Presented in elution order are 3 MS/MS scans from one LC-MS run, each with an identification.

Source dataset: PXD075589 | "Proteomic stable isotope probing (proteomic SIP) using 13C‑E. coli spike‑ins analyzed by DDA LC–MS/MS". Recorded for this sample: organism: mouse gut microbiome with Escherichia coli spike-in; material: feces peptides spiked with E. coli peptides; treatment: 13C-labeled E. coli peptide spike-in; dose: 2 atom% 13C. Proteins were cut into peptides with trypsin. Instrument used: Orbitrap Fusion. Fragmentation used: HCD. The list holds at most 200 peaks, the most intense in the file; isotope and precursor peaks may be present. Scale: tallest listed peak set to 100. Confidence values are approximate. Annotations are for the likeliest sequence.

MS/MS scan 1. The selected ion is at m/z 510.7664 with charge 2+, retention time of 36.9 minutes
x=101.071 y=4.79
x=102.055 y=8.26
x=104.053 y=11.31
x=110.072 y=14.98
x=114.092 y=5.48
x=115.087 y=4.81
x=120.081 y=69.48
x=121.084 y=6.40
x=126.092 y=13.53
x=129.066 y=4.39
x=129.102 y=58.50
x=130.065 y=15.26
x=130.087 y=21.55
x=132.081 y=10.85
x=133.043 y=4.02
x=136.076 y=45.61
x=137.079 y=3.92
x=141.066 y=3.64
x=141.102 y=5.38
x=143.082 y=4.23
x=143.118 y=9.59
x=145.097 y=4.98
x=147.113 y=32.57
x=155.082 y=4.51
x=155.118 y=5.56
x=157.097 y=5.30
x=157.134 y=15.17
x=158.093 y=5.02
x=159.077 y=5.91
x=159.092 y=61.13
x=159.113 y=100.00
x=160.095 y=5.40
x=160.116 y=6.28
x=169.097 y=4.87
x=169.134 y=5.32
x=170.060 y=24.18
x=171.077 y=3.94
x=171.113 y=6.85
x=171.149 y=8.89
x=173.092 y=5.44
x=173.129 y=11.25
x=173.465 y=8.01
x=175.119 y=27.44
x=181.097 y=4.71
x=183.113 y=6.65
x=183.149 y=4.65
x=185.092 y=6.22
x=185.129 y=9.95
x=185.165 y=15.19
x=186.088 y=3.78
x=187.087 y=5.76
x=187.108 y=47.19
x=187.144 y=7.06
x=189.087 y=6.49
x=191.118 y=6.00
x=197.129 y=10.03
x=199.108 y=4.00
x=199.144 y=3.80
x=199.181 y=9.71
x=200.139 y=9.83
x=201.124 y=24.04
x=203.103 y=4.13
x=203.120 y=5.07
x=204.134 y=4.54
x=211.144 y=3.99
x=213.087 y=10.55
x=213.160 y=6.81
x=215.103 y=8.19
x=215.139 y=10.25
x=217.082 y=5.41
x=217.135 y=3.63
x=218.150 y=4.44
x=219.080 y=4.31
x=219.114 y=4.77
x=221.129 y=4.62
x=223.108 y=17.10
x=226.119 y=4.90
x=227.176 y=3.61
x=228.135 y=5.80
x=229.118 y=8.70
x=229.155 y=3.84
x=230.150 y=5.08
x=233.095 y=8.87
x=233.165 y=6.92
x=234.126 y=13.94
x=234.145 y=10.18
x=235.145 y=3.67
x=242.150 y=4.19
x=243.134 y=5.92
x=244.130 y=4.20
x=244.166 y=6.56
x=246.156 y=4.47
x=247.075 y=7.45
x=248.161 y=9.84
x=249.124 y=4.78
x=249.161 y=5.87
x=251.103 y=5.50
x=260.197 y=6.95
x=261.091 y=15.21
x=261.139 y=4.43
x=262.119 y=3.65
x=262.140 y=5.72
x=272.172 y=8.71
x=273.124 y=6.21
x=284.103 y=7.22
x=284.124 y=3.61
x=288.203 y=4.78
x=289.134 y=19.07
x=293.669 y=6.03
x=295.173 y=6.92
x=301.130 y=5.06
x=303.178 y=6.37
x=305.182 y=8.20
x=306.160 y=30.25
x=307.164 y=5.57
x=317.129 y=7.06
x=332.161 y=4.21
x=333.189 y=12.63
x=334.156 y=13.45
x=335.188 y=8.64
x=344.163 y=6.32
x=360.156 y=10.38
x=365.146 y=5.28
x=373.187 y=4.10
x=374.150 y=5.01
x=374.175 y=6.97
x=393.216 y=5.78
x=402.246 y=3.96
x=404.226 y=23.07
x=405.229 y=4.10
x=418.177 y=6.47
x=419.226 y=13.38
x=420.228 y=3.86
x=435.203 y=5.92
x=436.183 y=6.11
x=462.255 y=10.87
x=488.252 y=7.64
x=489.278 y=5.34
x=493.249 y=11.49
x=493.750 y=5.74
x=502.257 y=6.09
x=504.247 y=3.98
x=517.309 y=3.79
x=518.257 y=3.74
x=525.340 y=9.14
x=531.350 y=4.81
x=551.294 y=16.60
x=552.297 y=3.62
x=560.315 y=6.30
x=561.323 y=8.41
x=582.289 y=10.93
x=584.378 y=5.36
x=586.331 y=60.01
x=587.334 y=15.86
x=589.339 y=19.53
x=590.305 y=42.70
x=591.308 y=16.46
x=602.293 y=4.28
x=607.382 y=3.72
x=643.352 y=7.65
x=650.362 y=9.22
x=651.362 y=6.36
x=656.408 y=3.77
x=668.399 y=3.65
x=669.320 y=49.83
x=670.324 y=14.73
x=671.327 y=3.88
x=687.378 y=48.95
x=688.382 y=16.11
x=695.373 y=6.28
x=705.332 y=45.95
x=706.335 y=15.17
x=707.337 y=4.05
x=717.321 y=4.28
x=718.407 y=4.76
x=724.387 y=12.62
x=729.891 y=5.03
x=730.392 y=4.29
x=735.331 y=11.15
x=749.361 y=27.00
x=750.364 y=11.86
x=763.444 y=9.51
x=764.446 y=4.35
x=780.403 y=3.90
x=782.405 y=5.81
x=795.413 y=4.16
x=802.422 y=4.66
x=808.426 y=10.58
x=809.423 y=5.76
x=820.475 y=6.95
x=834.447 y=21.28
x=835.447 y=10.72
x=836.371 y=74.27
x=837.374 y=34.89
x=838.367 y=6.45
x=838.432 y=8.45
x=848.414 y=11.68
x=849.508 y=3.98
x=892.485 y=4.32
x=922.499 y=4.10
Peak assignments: 175.12 [y1], 246.16 [y2], 303.18 [y3], 402.25 [y4], 489.28 [y5], 586.33 [y6], 293.67 [y6^2], 687.38 [y7], 834.45 [y8], 334.16 [b2], 435.20 [b3], 158.09 [y1-NH3], 335.19 [y7-H2O^2], 306.16 [a2], 502.26 [precursor-NH3^2], 226.12 [internal SVG-H2O], 228.14 [internal VGA], 244.13 [internal SVG], 120.08 [imm(F)], 159.09 [imm(W)], 121.08 [imm(F) M+1], 160.10 [imm(W) M+1], 307.16 [a2 M+1], 587.33 [y6 M+1], 688.38 [y7 M+1], 835.45 [y8 M+1]
Potential peptides:
- WFTPSVGAR 0.99
Theoretical neutral mass: 1019.5189 Da; Share of listed intensity explained: 20%; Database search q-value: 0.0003

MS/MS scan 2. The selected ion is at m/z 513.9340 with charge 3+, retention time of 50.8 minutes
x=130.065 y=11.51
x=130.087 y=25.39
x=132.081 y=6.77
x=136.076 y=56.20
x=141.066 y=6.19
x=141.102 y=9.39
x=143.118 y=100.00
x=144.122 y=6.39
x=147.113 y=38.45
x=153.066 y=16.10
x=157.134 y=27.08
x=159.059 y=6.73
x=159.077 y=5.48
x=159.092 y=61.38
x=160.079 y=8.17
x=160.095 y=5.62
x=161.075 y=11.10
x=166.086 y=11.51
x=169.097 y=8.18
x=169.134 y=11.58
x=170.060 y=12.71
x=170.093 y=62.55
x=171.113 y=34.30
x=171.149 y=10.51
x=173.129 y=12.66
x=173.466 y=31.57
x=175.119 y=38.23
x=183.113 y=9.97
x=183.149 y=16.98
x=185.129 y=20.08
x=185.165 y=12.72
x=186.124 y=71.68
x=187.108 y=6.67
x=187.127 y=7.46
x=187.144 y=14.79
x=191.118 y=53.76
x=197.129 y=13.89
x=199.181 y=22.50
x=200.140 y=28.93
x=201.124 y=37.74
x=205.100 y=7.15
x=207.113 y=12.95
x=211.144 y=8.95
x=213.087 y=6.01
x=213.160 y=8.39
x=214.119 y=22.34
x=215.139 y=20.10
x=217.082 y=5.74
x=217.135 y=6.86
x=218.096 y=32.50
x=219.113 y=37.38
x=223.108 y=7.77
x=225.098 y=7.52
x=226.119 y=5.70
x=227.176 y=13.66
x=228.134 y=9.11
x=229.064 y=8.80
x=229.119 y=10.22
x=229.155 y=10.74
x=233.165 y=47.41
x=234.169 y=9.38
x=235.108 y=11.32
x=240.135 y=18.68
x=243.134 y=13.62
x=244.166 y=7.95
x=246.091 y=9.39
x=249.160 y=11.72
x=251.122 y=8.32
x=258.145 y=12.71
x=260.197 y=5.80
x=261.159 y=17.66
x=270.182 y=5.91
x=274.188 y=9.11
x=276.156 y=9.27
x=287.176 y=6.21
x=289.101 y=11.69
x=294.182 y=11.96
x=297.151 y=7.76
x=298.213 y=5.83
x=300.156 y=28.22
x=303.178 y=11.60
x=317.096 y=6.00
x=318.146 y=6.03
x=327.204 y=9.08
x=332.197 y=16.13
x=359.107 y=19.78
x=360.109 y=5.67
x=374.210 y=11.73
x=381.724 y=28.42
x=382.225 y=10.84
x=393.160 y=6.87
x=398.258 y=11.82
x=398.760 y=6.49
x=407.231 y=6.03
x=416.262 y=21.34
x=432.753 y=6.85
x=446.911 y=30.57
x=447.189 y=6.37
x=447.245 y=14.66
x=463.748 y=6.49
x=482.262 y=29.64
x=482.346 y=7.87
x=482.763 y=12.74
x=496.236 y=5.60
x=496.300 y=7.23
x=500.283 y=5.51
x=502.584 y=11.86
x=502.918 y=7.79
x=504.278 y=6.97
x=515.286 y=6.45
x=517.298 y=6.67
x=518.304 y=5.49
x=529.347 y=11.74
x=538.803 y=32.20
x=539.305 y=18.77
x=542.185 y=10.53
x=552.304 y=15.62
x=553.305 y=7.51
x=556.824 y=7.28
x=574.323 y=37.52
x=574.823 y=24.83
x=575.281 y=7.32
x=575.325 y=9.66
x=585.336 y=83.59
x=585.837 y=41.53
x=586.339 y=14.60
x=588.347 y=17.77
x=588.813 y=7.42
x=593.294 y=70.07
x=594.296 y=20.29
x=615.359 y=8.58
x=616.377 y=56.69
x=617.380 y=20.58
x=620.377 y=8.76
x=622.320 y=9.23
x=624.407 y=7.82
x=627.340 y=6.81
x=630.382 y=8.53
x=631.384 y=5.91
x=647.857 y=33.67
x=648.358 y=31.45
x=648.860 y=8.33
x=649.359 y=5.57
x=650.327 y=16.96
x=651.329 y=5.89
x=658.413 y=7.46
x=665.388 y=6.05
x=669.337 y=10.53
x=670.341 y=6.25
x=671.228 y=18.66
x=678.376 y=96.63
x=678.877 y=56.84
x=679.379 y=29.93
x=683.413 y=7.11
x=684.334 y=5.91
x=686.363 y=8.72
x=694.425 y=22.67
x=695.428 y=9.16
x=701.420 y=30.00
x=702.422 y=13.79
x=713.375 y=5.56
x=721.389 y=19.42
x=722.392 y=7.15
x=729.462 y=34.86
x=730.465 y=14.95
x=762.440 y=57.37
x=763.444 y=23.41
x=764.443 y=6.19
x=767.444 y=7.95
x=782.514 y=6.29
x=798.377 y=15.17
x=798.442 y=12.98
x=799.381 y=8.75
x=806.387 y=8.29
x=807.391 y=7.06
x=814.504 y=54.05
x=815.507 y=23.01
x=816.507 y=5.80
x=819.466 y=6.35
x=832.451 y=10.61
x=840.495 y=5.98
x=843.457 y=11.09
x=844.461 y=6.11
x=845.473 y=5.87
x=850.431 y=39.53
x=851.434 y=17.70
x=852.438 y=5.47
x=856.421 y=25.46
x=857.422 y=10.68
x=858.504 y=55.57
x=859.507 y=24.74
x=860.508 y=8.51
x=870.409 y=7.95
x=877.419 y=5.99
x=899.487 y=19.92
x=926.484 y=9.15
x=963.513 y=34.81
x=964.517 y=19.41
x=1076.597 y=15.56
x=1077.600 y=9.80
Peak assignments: 147.11 [y1], 276.16 [y2], 496.24 [y4], 593.29 [y5], 297.15 [y5^2], 721.39 [y6], 850.43 [y7], 963.51 [y8], 482.26 [y8^2], 1076.60 [y9], 538.80 [y9^2], 574.32 [y10^2], 647.86 [y11^2], 713.38 [y12^2], 246.09 [b2], 393.16 [b3], 130.09 [y1-NH3], 258.15 [y2-H2O], 575.28 [y5-H2O], 229.06 [b2-NH3], 218.10 [a2], 298.21 [internal ALL], 318.15 [internal PGY], 332.20 [internal FAL], 447.19 [internal PGYE], 136.08 [imm(Y)], 482.76 [y8^2 M+1], 539.31 [y9^2 M+1], 574.82 [y10^2 M+1], 575.33 [y10^2 M+2], 594.30 [y5 M+1], 648.36 [y11^2 M+1], 648.86 [y11^2 M+2], 649.36 [y11^2 M+3], 722.39 [y6 M+1], 851.43 [y7 M+1], 852.44 [y7 M+2], 964.52 [y8 M+1], 1077.60 [y9 M+1]
Potential peptides:
- NMFALLEKPGYEK 0.99
Theoretical neutral mass: 1538.7803 Da; Share of listed intensity explained: 22%; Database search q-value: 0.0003

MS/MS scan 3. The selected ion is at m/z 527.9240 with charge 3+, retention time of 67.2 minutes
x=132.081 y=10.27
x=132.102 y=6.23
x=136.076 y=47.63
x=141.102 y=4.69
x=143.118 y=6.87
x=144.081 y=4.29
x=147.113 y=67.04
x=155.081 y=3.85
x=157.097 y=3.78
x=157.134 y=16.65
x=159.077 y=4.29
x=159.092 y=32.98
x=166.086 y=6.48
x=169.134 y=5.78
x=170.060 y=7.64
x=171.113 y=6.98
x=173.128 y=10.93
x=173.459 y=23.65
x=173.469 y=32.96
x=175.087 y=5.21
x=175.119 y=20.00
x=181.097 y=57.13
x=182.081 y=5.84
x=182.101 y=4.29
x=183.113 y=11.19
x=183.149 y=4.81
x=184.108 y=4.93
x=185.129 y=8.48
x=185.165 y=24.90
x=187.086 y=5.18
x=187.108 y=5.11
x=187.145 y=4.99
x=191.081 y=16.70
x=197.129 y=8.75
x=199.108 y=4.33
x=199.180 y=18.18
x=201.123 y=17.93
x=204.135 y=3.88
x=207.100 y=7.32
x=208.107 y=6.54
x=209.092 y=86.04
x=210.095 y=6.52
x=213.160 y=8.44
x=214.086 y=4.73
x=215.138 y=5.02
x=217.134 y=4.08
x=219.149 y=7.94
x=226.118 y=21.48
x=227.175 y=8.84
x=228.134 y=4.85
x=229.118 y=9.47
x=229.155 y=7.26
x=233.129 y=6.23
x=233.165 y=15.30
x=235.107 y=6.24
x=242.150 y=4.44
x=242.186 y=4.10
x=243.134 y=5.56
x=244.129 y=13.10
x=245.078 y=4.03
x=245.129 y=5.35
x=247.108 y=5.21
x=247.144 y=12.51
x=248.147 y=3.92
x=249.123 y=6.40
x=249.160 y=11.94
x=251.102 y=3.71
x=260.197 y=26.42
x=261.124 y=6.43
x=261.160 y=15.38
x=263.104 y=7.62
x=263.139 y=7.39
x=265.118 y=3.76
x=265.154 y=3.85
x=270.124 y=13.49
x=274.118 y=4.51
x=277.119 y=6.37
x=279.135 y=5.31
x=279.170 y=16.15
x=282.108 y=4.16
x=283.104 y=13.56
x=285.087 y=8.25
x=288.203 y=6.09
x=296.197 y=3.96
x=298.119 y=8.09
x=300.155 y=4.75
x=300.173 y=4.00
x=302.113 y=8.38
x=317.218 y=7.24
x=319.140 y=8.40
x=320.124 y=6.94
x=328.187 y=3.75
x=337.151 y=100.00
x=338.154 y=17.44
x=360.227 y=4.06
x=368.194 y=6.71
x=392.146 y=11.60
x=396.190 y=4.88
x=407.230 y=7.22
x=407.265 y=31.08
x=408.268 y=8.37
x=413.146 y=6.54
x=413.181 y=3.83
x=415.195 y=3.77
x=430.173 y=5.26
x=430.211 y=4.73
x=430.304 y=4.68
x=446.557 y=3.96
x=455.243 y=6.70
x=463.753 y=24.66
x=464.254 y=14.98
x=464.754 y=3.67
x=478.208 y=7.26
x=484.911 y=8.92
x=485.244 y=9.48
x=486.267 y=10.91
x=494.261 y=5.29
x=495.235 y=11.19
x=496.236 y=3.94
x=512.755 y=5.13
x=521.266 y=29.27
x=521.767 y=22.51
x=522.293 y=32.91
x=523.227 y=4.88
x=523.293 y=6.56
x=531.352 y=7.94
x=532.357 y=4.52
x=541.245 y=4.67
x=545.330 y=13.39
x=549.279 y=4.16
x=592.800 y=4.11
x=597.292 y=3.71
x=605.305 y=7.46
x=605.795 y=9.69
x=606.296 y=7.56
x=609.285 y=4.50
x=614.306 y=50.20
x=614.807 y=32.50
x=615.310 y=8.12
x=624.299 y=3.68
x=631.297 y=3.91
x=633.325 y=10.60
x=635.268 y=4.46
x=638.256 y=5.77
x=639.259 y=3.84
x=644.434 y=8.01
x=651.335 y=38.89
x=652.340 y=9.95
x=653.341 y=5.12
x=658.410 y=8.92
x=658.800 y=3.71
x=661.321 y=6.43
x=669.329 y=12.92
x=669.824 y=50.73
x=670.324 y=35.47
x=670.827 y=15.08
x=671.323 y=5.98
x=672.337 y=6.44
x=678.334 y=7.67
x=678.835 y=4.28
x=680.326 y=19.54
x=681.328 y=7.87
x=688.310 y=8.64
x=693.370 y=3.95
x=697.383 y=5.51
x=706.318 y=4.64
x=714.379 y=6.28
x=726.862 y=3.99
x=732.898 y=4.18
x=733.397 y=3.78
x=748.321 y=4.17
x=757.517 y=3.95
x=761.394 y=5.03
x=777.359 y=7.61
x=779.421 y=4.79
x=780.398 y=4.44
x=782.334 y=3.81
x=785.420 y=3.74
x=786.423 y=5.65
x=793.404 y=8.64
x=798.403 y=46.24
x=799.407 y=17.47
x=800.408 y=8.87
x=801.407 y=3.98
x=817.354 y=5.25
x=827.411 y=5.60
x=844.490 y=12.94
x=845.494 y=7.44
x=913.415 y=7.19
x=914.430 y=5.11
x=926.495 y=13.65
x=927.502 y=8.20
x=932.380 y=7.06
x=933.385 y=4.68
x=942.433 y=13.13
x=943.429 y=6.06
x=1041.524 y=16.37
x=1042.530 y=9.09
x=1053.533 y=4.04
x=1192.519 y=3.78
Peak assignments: 147.11 [y1], 260.20 [y2], 407.27 [y3], 204.14 [y3^2], 522.29 [y4], 651.34 [y5], 798.40 [y6], 926.50 [y7], 463.75 [y7^2], 1041.52 [y8], 521.27 [y8^2], 614.31 [y9^2], 678.33 [y10^2], 726.86 [y11^2], 484.91 [y11^3], 541.25 [b4], 242.19 [y2-H2O], 633.33 [y5-H2O], 780.40 [y6-H2O], 455.24 [y7-NH3^2], 512.76 [y8-NH3^2], 605.31 [y9-H2O^2], 605.80 [y9-NH3^2], 669.33 [y10-H2O^2], 669.82 [y10-NH3^2], 209.09 [b2-H2O], 337.15 [b3-H2O], 523.23 [b4-H2O], 638.26 [b5-H2O], 913.42 [b7-H2O], 199.11 [a2], 226.12 [internal PQ], 233.17 [internal FL-CO], 235.11 [internal DF-CO], 244.13 [internal DK], 245.08 [internal ED], 249.12 [internal FE-CO], 261.16 [internal FL], 263.10 [internal DF], 274.12 [internal WD-CO], 277.12 [internal FE], 302.11 [internal WD], 392.15 [internal FED], 430.17 [internal QWD], 430.21 [internal WDK], 159.09 [imm(W)], 210.10 [b2-H2O M+1], 338.15 [b3-H2O M+1], 408.27 [y3 M+1], 464.25 [y7^2 M+1], 464.75 [y7^2 M+2], 485.24 [y11^3 M+1], 521.77 [y8^2 M+1], 523.29 [y4 M+1], 606.30 [y9-NH3^2 M+1], 614.81 [y9^2 M+1], 615.31 [y9^2 M+2], 639.26 [b5-H2O M+1], 652.34 [y5 M+1], 653.34 [y5 M+2], 670.32 [y10-NH3^2 M+1], 670.83 [y10-NH3^2 M+2], 671.32 [y10-NH3^2 M+3], 678.84 [y10^2 M+1], 799.41 [y6 M+1], 800.41 [y6 M+2], 801.41 [y6 M+3], 927.50 [y7 M+1], 1042.53 [y8 M+1]
Potential peptides:
- EPQWDKFEDFLK 0.99
Theoretical neutral mass: 1580.7511 Da; Share of listed intensity explained: 52%; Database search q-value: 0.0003